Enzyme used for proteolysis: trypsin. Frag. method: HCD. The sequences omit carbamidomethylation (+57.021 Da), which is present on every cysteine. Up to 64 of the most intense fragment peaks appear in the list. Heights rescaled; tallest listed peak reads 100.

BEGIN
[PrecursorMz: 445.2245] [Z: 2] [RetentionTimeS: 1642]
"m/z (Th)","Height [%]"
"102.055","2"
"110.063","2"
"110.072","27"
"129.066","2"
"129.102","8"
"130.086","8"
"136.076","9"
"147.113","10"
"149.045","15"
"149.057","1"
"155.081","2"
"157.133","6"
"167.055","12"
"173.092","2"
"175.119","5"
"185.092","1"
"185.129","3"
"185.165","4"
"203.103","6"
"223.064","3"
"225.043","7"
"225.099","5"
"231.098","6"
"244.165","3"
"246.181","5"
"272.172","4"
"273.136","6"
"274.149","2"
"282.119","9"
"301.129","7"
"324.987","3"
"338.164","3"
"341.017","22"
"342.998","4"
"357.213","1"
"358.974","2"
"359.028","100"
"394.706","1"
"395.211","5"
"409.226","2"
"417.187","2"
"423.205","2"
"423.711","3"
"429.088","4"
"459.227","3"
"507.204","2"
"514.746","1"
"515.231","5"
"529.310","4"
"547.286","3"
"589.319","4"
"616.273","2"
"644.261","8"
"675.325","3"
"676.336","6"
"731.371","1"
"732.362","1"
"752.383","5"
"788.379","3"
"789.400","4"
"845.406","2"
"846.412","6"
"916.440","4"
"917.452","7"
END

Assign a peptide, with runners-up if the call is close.
HYVDEVK
Match confidence: 0.99

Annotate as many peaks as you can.
102.055: immonium E, 110.072: immonium H, 129.102: y1-H2O, 130.086: y1-NH3, 136.076: immonium Y, 147.113: y1, 246.181: y2, 273.136: a2, 301.129: b2, 357.213: y3-H2O, 589.319: y5, 616.273: a5, 644.261: b5, 752.383: y6

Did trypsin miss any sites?
Missed sites: 0.

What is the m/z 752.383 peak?
Peak m/z 752.383 -> y6: the last 6 residues (YVDEVK), charge 1+.

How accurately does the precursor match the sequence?
The theoretical m/z is 445.2243, which gives an error of +0.4 ppm.